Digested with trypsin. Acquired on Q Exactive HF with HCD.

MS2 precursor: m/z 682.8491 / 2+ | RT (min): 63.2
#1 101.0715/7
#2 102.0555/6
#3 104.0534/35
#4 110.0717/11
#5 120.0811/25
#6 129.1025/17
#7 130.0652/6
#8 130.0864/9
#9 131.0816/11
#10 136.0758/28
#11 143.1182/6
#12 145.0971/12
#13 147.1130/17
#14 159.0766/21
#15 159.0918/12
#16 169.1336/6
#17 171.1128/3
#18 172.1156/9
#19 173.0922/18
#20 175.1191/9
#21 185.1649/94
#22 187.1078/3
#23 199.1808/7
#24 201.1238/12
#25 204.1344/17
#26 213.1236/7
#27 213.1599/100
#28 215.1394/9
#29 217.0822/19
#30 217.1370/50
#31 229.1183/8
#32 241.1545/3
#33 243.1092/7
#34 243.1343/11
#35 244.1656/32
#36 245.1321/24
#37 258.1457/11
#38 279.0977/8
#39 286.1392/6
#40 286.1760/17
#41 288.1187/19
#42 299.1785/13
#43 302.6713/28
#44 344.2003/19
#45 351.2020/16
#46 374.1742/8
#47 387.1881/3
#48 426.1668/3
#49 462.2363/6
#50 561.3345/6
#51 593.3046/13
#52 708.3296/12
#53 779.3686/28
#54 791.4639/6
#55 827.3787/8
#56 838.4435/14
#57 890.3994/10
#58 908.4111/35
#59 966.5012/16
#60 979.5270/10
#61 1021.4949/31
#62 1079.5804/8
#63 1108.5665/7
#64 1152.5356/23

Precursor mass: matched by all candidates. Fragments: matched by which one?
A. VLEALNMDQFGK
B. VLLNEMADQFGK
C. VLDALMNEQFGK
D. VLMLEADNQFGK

D: VLMLEADNQFGK.

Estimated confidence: almost certain, 99%
Fragment ions: 213.1599: b2; 185.1649: a2; 217.1370: internal LM-CO; 908.4111: y8; 104.0534: imm M; 1021.4949: y9; 779.3686: y7; 120.0811: imm F; 245.1321: internal LM; 1152.5356: y10; 344.2003: b3; 129.1025: y1-H2O; 147.1130: y1; 204.1344: y2; 351.2020: y3; 593.3046: y5; 708.3296: y6; 243.1343: internal LE; 890.3994: y8-H2O; 130.0864: y1-NH3; 215.1394: internal LE-CO; 374.1742: internal MLE; 101.0715: imm Q; 243.1092: internal NQ; 102.0555: imm E; 462.2363: y4-NH3; 187.1078: y2-NH3